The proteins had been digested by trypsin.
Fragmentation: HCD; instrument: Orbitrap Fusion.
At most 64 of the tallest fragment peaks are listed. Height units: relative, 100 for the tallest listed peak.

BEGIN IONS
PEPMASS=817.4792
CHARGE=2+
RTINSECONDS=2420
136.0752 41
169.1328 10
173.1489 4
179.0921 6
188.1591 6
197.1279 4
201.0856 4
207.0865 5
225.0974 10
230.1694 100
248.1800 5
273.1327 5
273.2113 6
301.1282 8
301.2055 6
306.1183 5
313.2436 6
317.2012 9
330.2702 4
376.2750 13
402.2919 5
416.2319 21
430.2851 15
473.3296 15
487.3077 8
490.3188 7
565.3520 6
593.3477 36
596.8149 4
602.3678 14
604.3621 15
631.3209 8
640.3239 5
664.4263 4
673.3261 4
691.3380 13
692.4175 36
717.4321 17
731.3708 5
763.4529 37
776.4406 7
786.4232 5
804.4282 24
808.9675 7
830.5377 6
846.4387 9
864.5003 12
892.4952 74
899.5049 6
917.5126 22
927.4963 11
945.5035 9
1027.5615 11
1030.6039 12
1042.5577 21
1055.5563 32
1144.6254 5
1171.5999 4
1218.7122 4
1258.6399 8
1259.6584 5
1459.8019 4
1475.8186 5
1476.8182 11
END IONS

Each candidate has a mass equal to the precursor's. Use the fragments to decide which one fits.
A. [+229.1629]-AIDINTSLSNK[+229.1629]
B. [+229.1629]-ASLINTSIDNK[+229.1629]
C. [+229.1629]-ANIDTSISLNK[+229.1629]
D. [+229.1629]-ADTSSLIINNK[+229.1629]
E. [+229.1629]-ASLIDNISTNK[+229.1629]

Result: D, [+229.1629]-ADTSSLIINNK[+229.1629]. In terms of matched b and y ions, the counts are 4 for A, 4 for B, 4 for C, 13 for D and 4 for E.

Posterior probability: 0.99
Annotated peaks: 376.2750: y1; 490.3188: y2; 604.3621: y3; 717.4321: y4; 830.5377: y5; 1218.7122: y9; 301.2055: b1; 416.2319: b2; 691.3380: b5; 804.4282: b6; 917.5126: b7; 1030.6039: b8; 1144.6254: b9; 673.3261: b5-H2O; 786.4232: b6-H2O; 899.5049: b7-H2O; 273.2113: a1; 808.9675: prec-NH3(2+); 230.1694: tag ion